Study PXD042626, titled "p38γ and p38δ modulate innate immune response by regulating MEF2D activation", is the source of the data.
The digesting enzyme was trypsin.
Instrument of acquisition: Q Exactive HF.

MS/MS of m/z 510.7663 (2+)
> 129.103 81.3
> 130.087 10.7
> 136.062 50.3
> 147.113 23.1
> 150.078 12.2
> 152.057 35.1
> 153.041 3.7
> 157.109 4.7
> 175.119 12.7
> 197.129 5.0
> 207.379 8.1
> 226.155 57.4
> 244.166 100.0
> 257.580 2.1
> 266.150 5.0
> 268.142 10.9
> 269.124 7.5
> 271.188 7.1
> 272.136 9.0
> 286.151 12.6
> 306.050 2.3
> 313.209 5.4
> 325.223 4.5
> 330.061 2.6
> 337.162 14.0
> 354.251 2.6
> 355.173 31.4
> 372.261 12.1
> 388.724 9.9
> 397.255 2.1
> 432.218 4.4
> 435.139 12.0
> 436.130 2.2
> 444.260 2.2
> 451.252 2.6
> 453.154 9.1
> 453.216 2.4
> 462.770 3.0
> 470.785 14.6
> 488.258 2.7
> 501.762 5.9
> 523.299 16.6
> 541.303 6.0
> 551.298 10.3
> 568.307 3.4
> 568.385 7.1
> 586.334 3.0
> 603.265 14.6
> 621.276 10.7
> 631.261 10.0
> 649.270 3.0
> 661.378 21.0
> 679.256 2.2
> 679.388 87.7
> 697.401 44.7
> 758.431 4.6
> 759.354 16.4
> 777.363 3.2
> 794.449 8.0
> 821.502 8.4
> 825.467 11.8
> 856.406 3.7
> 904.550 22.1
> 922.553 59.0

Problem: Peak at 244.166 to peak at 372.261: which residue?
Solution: Gap 128.095: lysine (K), residue mass 128.095.

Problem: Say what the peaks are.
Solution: 147.113 y1, 244.166 y2, 372.261 y3, 568.385 y5, 286.151 b2, 453.154 b3, 649.270 b5, 777.363 b6, 129.103 y1-H2O, 130.087 y1-NH3, 226.155 y2-H2O, 354.251 y3-H2O, 397.255 y7-H3PO4^2, 268.142 b2-H2O, 269.124 b2-NH3, 355.173 b3-H3PO4, 435.139 b3-H2O, 551.298 b5-H3PO4, 631.261 b5-H2O, 679.388 b6-H3PO4, 759.354 b6-H2O, 856.406 b7-H2O, 388.724 b7-H3PO4^2, 621.276 a5, 501.762 precursor-H2O^2, 325.223 internal PVK

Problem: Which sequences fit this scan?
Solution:
* ERS(ph)PVKPK	0.99

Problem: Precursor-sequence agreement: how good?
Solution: A theoretical m/z of 510.7655 puts the error at +1.5 ppm.